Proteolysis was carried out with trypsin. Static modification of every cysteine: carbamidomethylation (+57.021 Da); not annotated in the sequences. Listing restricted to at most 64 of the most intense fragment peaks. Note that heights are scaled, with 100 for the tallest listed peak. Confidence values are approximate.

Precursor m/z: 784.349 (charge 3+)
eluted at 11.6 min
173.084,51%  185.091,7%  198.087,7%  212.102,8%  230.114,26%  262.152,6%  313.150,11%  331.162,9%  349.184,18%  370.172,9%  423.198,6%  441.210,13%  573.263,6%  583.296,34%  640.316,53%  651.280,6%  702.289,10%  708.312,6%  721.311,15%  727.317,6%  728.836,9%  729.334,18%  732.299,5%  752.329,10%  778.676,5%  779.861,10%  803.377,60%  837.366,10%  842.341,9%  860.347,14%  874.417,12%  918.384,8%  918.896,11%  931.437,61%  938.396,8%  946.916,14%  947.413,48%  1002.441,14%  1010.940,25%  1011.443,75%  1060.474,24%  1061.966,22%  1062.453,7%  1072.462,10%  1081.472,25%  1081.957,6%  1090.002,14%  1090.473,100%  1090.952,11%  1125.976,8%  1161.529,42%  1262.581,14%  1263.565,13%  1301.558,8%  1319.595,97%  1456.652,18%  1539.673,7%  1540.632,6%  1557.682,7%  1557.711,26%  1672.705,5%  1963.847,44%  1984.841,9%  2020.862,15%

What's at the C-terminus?
Arginine, symbol R.

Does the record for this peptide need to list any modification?
Yes, deamidation on N9.

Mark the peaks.
262.152 -> y2 +SR; 349.184 -> y3 +S; 583.296 -> y5 +PH; 640.316 -> y6 +G; 803.377 -> y7 +Y; 874.417 -> y8 +A; 931.437 -> y9 +G; 1060.474 -> y10 +E; 1161.529 -> y11 +T; 1262.581 -> y12 +T; 1319.595 -> y13 +G; 1456.652 -> y14 +H; 728.836 -> y14^2; 1557.711 -> y15 +T; 1672.705 -> y16 +N(+0.98); 918.384 -> y17^2 +Y; 946.916 -> y18^2 +G; 1963.847 -> y19 +A; 2020.862 -> y20 +G; 1010.940 -> y20^2; 230.114 -> b3 +TAG; 331.162 -> b4 +T; 1539.673 -> y15-18; 938.396 -> y18-17^2; 1002.441 -> y20-17^2; 1081.472 -> y22-17^2; 212.102 -> b3-18; 313.150 -> b4-18; 370.172 -> b5-18; 441.210 -> b6-18; 702.289 -> b15-17^2; 1984.841 -> b21-18; 778.676 -> prec-17^3

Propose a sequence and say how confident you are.
1. TAGTGAGYN(+0.98)THGTTEGAYGPHSSR [0.90]

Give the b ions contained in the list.
b3 and b4.